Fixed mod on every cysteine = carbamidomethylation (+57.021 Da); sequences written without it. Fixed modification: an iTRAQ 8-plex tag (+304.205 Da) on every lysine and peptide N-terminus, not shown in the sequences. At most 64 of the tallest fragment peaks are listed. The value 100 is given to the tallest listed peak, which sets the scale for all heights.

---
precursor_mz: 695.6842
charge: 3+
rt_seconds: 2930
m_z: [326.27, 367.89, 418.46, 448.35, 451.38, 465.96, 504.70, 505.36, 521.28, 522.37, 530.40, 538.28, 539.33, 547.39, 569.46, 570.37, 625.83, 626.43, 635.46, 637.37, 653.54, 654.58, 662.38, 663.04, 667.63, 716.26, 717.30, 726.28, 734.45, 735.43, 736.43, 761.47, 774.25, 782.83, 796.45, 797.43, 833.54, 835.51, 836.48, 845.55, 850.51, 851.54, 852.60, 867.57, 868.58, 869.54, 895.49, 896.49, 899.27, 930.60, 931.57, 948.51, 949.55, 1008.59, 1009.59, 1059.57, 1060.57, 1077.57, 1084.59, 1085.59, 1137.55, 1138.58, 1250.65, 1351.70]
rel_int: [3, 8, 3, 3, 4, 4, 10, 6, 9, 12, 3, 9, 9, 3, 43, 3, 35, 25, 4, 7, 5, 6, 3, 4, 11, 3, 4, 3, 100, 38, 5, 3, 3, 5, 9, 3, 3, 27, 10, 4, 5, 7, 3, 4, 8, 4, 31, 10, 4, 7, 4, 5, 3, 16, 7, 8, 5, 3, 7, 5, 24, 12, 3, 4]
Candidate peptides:
1) SSSDDVIELTPSNFNR, probability 0.90
Modifications: only the fixed ones; Calculated monoisotopic mass: 2084.0329 Da; Mass error: -1.0 ppm; Intensity explained: 67%; Cleavages seen: 7 of 15; Protein: Protein disulfide-isomerase A6 (Pdia6, Q63081); Position in protein: 22-37; Peptide ends: one end was not made by the enzyme; Order taken from the database: S1-D5, S12-R16
Peak labels: 637.37 [y5]; 734.45 [y6]; 367.89 [y6^2+]; 835.51 [y7]; 948.51 [y8]; 1077.57 [y9]; 796.45 [b5]; 895.49 [b6]; 1008.59 [b7]; 1137.55 [b8]; 569.46 [b8^2+]; 1250.65 [b9]; 625.83 [b9^2+]; 1351.70 [b10]; 1059.57 [y9-H2O]; 667.63 [b10-H2O^2+]; 451.38 [a2]; 538.28 [a3]; 735.43 [y6 isotope]; 797.43 [b5 isotope]; 836.48 [y7 isotope]; 896.49 [b6 isotope]; 949.55 [y8 isotope]; 1009.59 [b7 isotope]; 1138.58 [b8 isotope]

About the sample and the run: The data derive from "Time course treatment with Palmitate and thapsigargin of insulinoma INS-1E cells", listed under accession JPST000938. Species sampled: Rattus rattus. Recorded for this sample: material: INS-1E insulinoma cells; strain: INS-1E. The digesting enzyme was trypsin. Note that the data were acquired on LTQ Orbitrap Velos with CID fragmentation. Expect fragment mass errors of up to 0.5 m/z.